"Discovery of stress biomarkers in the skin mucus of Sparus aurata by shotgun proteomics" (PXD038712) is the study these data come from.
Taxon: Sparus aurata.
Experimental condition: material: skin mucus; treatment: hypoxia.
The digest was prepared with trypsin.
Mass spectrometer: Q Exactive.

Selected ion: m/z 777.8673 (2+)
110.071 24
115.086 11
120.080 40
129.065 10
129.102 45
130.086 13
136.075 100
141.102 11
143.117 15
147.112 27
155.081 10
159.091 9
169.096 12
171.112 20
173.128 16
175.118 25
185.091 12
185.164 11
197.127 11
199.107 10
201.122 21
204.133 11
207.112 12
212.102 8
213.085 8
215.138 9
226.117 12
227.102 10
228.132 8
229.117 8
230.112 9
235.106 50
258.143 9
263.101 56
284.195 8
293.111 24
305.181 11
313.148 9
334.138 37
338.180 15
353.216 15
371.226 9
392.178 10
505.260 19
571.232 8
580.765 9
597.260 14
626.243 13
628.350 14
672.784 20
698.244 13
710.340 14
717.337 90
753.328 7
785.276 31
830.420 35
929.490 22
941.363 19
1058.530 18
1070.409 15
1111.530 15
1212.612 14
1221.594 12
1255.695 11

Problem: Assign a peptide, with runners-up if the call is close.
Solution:
1. DFAYEVLPDTQEK	99%

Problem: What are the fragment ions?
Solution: 136.075 immonium Y | 717.337 y6 | 263.101 b2 | 235.106 a2 | 129.102 y1-18 | 120.080 immonium F | 334.138 b3 | 830.420 y7 | 147.112 y1 | 293.111 YE internal | 929.490 y8 | 201.122 EV-28 internal | 505.260 y4 | 1058.530 y9 | 626.243 b5 | 130.086 y1-17 | 1221.594 y10 | 185.091 PD-28 internal | 392.178 YEV internal | 258.143 y2-18 | 230.112 TQ internal | 229.117 EV internal | 213.085 PD internal | 571.232 PDTQE internal | 212.102 TQ-18 internal

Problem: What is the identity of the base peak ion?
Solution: m/z 136.075 is immonium Y: the immonium ion of tyrosine.

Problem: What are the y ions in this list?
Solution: y1, y4, y6, y7, y8, y9 and y10.